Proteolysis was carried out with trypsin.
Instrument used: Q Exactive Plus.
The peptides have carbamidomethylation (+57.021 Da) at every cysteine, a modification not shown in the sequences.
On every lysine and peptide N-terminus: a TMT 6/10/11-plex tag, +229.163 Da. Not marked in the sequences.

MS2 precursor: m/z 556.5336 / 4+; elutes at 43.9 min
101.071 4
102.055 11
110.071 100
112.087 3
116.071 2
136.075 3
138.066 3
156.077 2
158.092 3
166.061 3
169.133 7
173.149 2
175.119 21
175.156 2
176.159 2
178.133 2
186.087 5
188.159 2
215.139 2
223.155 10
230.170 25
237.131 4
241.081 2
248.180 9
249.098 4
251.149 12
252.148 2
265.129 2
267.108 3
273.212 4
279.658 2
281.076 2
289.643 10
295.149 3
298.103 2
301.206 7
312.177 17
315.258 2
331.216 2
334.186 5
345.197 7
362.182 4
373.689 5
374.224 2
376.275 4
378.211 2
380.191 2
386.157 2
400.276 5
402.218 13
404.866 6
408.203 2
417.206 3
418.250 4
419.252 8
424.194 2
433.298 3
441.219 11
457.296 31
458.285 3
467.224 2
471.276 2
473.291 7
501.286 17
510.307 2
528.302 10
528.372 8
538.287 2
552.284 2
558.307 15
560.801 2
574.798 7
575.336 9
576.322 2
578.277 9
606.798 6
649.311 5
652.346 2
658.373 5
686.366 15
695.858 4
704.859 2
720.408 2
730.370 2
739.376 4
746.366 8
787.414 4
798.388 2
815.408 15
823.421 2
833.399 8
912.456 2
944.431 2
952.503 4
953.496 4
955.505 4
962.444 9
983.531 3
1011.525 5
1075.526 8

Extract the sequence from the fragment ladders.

Since the precursor at m/z 556.5336 has charge 4+, its neutral mass is 2222.105 Da.

Reading from the C-terminal end, the y series starts at water plus a proton (19.018):
y1 175.119: +156.101 = R
y2 312.177: +137.058 = H
y3 441.219: +129.042 = E
y4 578.277: +137.058 = H
y5 649.311: +71.034 = A
y6 746.366: +97.055 = P
y7 833.399: +87.033 = S
y8 962.444: +129.045 = E
y9 1075.526: +113.082 = L/I
Gap between the last y ion and the whole peptide (MH+): 1147.59 = a gap that this step does not resolve

From a start of one proton (1.007), the b ions read from the N-terminal end:
b1 345.197: +344.190 = D with the terminal +229.16
b2 402.218: +57.021 = G
b3 501.286: +99.068 = V
b4 558.307: +57.021 = G
b5 686.366: +128.059 = Q
b6 815.408: +129.042 = E
b7 912.456: +97.048 = P
b8 1011.525: +99.069 = V

The complement of y 1075.526 lies 137.07 from b 1011.525: H

Peptide: DGVGQEPVHLESPAHEHR | calculated mass: 2222.103 Da. The mass differences alone cannot distinguish L from I.

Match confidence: very high
Assignments:
110.071,immonium H
230.170,cleaved tag
175.119,y1
312.177,y2
501.286,b3
686.366,b5
558.307,b4
815.408,b6
402.218,b2
251.149,HL internal
102.055,immonium E
441.219,y3
289.643,y4++
223.155,HL-CO internal
578.277,y4
962.444,y8
1075.526,y9
833.399,y7
746.366,y6
345.197,b1
473.291,a3
574.798,b9++
606.798,y10++
404.866,y10+++
658.373,a5
1011.525,b8
186.087,GQ internal
334.186,PVH internal
649.311,y5
373.689,y6++
101.071,immonium Q
695.858,b11++
362.182,HLE-H2O internal
249.098,HE-H2O internal
787.414,a6
739.376,b12++
267.108,HE internal
417.206,y7++
295.149,y2-NH3
158.092,y1-NH3
983.531,a8
112.087,immonium R-NH3
467.224,HLES internal
730.370,b12-H2O++
912.456,b7
374.224,a2
944.431,y8-H2O
798.388,b6-NH3
380.191,HLE internal
704.859,y12++
823.421,b14++
424.194,y3-NH3